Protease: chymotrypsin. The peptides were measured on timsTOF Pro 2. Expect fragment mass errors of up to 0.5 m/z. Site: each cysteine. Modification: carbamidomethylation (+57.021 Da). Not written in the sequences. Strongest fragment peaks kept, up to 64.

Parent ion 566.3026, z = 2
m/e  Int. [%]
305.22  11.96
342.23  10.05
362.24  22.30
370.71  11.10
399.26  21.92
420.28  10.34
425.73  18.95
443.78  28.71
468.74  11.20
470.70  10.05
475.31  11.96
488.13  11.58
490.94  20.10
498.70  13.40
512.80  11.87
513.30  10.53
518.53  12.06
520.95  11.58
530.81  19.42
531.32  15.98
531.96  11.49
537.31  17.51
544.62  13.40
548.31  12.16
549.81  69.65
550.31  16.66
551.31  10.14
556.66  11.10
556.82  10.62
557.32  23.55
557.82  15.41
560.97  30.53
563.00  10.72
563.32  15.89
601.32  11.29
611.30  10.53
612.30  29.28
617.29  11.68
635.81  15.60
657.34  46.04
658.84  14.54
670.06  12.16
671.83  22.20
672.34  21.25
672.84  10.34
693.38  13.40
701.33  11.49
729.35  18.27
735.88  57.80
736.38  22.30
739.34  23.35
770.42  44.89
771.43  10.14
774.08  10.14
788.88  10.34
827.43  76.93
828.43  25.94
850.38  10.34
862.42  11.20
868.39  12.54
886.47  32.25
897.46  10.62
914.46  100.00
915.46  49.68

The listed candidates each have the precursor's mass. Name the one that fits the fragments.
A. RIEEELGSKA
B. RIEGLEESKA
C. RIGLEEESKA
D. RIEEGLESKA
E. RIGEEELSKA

Option A. The counts of b and y ions that match are 10 for A, 7 for B, 6 for C, 6 for D and 5 for E.

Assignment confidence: high
Peak labels: 305.22 y3 | 362.24 y4 | 475.31 y5 | 862.42 y8 | 399.26 b3 | 657.34 b5 | 770.42 b6 | 827.43 b7 | 914.46 b8 | 897.46 b8-NH3 | 557.32 p-H2O^2 | 771.43 b6 13C | 828.43 b7 13C | 915.46 b8 13C